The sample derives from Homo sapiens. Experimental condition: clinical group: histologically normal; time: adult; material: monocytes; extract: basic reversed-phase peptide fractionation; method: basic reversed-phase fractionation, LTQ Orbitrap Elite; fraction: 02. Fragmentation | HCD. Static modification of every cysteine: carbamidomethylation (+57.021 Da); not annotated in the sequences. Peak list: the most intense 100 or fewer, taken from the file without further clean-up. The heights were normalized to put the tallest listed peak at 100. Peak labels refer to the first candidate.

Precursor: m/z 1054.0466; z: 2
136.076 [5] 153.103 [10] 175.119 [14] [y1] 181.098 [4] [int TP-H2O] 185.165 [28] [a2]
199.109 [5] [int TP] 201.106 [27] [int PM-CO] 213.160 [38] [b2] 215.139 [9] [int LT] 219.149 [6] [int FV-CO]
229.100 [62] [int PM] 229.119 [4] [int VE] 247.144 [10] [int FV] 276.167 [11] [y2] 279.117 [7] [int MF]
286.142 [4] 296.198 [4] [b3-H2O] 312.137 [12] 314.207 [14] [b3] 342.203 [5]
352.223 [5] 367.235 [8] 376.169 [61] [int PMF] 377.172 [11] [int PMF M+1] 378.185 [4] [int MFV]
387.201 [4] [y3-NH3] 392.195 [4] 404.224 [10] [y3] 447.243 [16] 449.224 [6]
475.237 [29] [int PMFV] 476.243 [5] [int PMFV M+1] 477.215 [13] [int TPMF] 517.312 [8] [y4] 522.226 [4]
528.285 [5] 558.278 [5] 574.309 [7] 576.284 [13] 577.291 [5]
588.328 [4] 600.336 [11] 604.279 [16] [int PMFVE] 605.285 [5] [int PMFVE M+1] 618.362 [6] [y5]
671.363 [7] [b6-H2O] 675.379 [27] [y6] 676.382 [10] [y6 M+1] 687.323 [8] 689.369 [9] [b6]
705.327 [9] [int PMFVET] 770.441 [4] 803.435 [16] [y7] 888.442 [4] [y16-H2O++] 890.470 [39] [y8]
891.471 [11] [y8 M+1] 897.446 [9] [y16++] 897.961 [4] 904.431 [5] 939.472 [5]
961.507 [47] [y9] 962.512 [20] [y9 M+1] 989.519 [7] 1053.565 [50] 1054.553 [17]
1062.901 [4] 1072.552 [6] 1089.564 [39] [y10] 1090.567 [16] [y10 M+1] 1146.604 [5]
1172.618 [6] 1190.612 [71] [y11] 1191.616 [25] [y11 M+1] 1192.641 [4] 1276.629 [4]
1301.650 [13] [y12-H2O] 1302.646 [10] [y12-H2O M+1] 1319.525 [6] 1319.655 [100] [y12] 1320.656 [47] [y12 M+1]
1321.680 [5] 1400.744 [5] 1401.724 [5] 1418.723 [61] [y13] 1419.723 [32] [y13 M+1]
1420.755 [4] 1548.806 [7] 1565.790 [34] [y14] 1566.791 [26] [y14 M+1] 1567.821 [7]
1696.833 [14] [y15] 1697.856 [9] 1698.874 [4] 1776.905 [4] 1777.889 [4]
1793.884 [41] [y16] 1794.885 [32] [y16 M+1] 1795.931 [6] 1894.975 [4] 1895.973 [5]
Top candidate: VLTPMFVETQASQGTLQTR, secure, 99%
Modifications: none
Molecular formula: C91H151N25O30S
Intensity explained: 78%
Source protein: DNA-dependent protein kinase catalytic subunit (PRKDC, P78527)
Measured neutral mass: 2106.079 Da
Order not fixed by the main ion series: V1-L2